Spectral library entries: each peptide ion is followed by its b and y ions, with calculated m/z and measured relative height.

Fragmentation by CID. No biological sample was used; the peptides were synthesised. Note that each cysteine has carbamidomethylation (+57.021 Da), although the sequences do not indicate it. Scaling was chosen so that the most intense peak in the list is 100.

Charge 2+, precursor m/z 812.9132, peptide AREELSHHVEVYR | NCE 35
338.182;10 (y2)
357.188;20 (b3)
412.206;27 (b7²⁺)
437.251;100 (y3)
470.243;10 (y7²⁺)
480.736;17 (b8²⁺)
486.231;57 (b4)
513.759;7 (y8²⁺)
530.270;27 (b9²⁺)
566.293;13 (y4)
570.301;17 (y9²⁺)
594.791;43 (b10²⁺)
599.315;30 (b5)
634.823;7 (y10²⁺)
644.326;77 (b11²⁺)
665.362;33 (y5)
686.347;20 (b6)
699.344;20 (y11²⁺)
725.857;23 (b12²⁺)
777.395;47 (y12²⁺)
802.421;73 (y6)
823.406;40 (b7)
939.480;47 (y7)
960.465;23 (b8)
1026.512;47 (y8)
1059.533;30 (b9)
1139.596;53 (y9)
1188.576;60 (b10)
1268.638;20 (y10)
1287.644;30 (b11)
1397.681;27 (y11)
1450.707;40 (b12)

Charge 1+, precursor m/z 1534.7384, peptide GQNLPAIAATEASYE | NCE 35
581.304;2 (b6)
694.388;20 (b7)
699.283;3 (y6)
765.425;18 (b8)
770.320;3 (y7)
836.462;20 (b9)
841.357;15 (y8)
937.510;22 (b10)
954.441;9 (y9)
1025.479;1 (y10)
1066.553;34 (b11)
1122.531;90 (y11)
1137.590;60 (b12)
1224.622;53 (b13)
1235.615;14 (y12)
1349.658;6 (y13)
1387.685;100 (b14)

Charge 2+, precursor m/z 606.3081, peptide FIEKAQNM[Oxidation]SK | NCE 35
234.145;22 (y2)
261.160;40 (b2)
295.171;3 (b5²⁺)
312.145;2 (y5²⁺)
381.180;34 (y3)
390.202;17 (b3)
411.711;16 (y7²⁺)
476.232;85 (y8²⁺)
489.739;5 (b8²⁺)
495.223;3 (y4)
518.297;9 (b4)
532.774;33 (y9²⁺)
589.334;76 (b5)
623.282;2 (y5)
694.319;5 (y6)
717.393;3 (b6)
822.414;70 (y7)
831.436;20 (b7)
951.456;100 (y8)
978.471;13 (b8)
1064.541;4 (y9)
1065.503;8 (b9)

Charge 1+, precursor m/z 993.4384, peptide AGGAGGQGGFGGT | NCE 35
314.146;2 (b5)
371.167;5 (b6)
381.177;3 (y4)
438.198;2 (y5)
495.220;12 (y6)
499.226;34 (b7)
556.247;10 (b8)
613.269;10 (b9)
623.278;21 (y7)
680.300;40 (y8)
737.321;100 (y9)
760.337;87 (b10)
808.358;27 (y10)
817.359;39 (b11)
865.380;98 (y11)
874.380;71 (b12)
922.401;17 (y12)

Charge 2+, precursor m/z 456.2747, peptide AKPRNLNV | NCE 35
200.139;18 (b2)
232.129;2 (y2)
340.714;1 (b6²⁺)
356.709;5 (y6²⁺)
397.735;14 (b7²⁺)
420.756;3 (y7²⁺)
680.420;5 (b6)
712.410;100 (y6)

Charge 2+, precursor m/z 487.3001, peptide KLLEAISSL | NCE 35
219.134;12 (y2)
242.186;4 (b2)
242.660;5 (b4²⁺)
306.166;55 (y3)
355.270;12 (b3)
419.250;10 (y4)
421.753;3 (b8²⁺)
555.350;14 (b5)
619.330;8 (y6)
668.434;100 (b6)
732.414;2 (y7)
755.466;18 (b7)
842.498;20 (b8)

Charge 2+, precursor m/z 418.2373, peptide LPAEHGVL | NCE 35
132.102;6 (y1)
211.144;6 (b2)
231.170;2 (y2)
282.181;9 (b3)
288.192;1 (y3)
303.156;5 (b6²⁺)
313.169;1 (y6²⁺)
352.690;63 (b7²⁺)
361.695;100 (y7²⁺)
425.251;2 (y4)
548.283;6 (b5)
554.293;2 (y5)
605.304;8 (b6)
625.330;23 (y6)
704.373;32 (b7)
722.383;28 (y7)

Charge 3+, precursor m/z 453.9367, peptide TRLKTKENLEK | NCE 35
147.113;8 (y1)
258.156;6 (b2)
276.155;3 (y2)
364.742;21 (b6²⁺)
371.240;2 (b3)
380.714;3 (y6²⁺)
389.239;5 (y3)
429.264;5 (b7²⁺)
431.237;15 (y7²⁺)
486.285;3 (b8²⁺)
499.335;24 (b4)
503.282;6 (y4)
542.827;15 (b9²⁺)
607.349;100 (b10²⁺)
629.878;5 (y10²⁺)
632.325;13 (y5)
728.478;2 (b6)
760.420;2 (y6)

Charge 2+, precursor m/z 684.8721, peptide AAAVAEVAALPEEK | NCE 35
276.155;3 (y2)
313.187;2 (b4)
384.224;3 (b5)
428.742;1 (y8²⁺)
502.251;100 (y4)
513.267;5 (b6)
578.316;2 (y11²⁺)
612.335;13 (b7)
613.835;8 (y12²⁺)
615.335;22 (y5)
649.354;3 (y13²⁺)
754.409;25 (b9)
757.409;16 (y7)
856.477;6 (y8)
867.493;80 (b10)
985.520;5 (y9)
1056.557;7 (y10)
1222.631;2 (b13)

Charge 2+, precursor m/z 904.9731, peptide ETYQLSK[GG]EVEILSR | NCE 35
262.151;7 (y2)
375.235;35 (y3)
394.161;5 (b3)
423.240;4 (y7²⁺)
482.740;3 (b7²⁺)
488.319;34 (y4)
522.219;6 (b4)
544.309;9 (y8²⁺)
587.825;8 (y9²⁺)
596.796;6 (b9²⁺)
617.362;97 (y5)
635.304;19 (b5)
644.367;51 (y10²⁺)
661.317;5 (b10²⁺)
708.396;7 (y11²⁺)
716.430;48 (y6)
717.859;13 (b11²⁺)
722.336;24 (b6)
774.401;13 (b12²⁺)
789.928;26 (y12²⁺)
817.917;10 (b13²⁺)
840.452;46 (y13²⁺)
845.473;46 (y7)
964.473;12 (b7)
1087.611;30 (y8)
1093.516;10 (b8)
1174.643;100 (y9)
1192.584;23 (b9)
1287.727;31 (y10)
1321.627;16 (b10)
1415.785;8 (y11)
1434.711;23 (b11)
1547.795;18 (b12)
1578.849;1 (y12)
1634.827;5 (b13)